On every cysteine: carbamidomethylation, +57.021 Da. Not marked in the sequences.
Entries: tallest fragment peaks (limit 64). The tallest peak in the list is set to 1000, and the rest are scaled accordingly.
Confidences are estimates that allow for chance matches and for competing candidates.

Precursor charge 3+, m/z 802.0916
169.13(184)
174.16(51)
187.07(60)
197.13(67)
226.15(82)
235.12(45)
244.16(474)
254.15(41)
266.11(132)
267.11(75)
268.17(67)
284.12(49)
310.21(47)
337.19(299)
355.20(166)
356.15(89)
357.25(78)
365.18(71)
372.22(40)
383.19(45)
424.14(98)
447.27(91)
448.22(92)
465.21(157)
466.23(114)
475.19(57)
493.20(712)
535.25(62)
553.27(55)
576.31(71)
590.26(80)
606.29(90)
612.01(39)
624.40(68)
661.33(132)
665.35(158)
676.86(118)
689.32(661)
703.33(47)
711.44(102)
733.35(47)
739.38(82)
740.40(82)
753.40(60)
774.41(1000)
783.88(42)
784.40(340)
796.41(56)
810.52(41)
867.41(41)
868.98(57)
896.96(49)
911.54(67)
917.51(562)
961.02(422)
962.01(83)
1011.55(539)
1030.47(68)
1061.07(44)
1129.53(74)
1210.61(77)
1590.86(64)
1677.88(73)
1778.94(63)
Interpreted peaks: 244.16 (y2 +PK); 357.25 (y3 +I); 624.40 (y6 +PAV); 711.44 (y7 +S); 810.52 (y8 +V); 911.54 (y9 +T); 868.98 (y16 2+); 917.51 (y17 2+ +P); 961.02 (y18 2+ +S); 1011.55 (y19 2+ +T); 1061.07 (y20 2+ +V); 187.07 (b2 +EG); 284.12 (b3 +P); 383.19 (b4 +V); 226.15 (y2-H2O); 447.27 (y9-H2O 2+); 576.31 (y11-NH3 2+); 676.86 (y13-H2O 2+); 266.11 (b3-H2O); 365.18 (b4-H2O); 466.23 (b5-H2O); 553.27 (b6-H2O); 355.20 (a4); 796.41 (precursor-NH3 3+); 254.15 (int. GPV); 268.17 (int. PAV); 310.21 (int. VIP)
Best match: EGPVTSPPLRDSEQTVSPAVIPK (confident, 99%)
Modifications: none | Molecular formula: C105H174N28O36 | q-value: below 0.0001 | Precursor neutral mass: 2403.253 Da

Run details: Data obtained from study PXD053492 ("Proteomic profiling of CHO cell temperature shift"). Sample origin: Cricetulus griseus. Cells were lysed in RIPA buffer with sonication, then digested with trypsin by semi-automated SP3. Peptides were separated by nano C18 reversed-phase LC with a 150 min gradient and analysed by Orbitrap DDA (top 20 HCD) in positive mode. Sample details: strain: CHO-K1 (monoclonal antibody producing); material: cells; medium: SFM-II; treatment: 37 °C (no shift). enzyme=trypsin. Note that the data were acquired on Orbitrap Eclipse with HCD fragmentation.